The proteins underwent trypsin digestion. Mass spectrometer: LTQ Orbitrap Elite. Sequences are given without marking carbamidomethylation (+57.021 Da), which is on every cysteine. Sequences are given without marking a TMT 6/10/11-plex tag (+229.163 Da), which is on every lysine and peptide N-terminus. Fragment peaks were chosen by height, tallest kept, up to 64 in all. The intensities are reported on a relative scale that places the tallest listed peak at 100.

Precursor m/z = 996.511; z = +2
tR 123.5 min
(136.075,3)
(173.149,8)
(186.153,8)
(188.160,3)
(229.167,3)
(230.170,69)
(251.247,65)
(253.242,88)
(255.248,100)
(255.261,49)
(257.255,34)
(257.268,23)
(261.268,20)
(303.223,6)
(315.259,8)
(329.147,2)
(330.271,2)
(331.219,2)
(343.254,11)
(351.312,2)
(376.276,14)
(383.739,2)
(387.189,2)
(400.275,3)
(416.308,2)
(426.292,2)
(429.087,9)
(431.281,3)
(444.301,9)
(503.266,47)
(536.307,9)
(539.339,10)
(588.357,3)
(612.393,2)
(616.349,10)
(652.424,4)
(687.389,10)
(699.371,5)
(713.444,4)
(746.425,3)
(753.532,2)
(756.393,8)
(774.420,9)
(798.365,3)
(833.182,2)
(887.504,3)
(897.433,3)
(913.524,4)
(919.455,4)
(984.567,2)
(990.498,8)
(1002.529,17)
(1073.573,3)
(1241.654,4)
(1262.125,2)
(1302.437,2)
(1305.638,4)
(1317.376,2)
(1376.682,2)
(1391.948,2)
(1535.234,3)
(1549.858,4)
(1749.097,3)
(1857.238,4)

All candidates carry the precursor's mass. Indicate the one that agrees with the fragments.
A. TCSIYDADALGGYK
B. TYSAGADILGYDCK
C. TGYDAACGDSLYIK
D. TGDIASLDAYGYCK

Option D. Number of matched b and y ions: 3 for A, 3 for B, 3 for C and 16 for D.

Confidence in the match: 99%
Fragment ions: 136.075 = immonium Y, 230.170 = tag ion, 303.223 = a_1, 331.219 = b_1, 376.276 = y_1, 387.189 = internal-DIAS, 503.266 = b_3, 536.307 = y_2, 588.357 = a_4, 616.349 = b_4, 687.389 = b_5, 699.371 = y_3, 746.425 = a_6, 756.393 = y_4, 774.420 = b_6, 887.504 = b_7, 919.455 = y_5, 990.498 = y_6, 1002.529 = b_8, 1073.573 = b_9, 1305.638 = y_9, 1376.682 = y_10
Another precursor seems to contribute: LTPATAEAQEVIYK, charge 2, m/z 996.57; its peaks: 444.301 = b_2, 539.339 = y_2, 612.393 = b_4, 652.424 = y_3, 713.444 = b_5, 913.524 = b_7, 1241.654 = b_10